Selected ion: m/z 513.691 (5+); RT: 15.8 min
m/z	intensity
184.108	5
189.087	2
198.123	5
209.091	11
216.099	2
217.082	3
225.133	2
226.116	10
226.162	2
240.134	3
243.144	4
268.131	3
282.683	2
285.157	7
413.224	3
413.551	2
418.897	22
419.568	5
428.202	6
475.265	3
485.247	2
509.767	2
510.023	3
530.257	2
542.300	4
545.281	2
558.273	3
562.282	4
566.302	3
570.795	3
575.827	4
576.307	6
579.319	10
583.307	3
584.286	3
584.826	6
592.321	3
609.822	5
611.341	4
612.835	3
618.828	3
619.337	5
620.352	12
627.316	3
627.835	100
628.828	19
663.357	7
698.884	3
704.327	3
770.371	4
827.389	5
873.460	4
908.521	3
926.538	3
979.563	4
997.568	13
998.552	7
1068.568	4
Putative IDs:
1. NKPKKPLTSSSAAPQRPISTQRTA: very likely
Mods: none
Elemental formula: C109H190N36O35
Cleavages seen: 9 of 23
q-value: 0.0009
Protein match: Microtubule-associated protein RP/EB family member 1 (MAPRE1, Q15691)
Protein positions: 147-170
Order not fixed by the main ion series: N1-K2, P3-S11, Q15-R16, P17-I18, Q21-A24
What each peak is: y4 475.265, y5 576.307, y6 663.357, y8 873.460, y10^2+ 579.319, y11^2+ 627.835, y11^3+ 418.897, y13^2+ 698.884, b2 243.144, b11^2+ 584.826, b12^2+ 620.352, y10-NH3^2+ 570.795, y11-H2O^2+ 618.828, y11-NH3^2+ 619.337, b2-H2O 225.133, b2-NH3 226.116, b11-H2O^2+ 575.827, b12-H2O^2+ 611.341, internal-TS 189.087, internal-AAP 240.134

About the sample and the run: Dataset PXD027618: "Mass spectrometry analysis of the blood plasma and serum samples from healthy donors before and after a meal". The analysed material came from Homo sapiens. Keep in mind that nobody digested this sample with a protease before measuring it. The mass spectrometer used for acquisition was Q Exactive HF.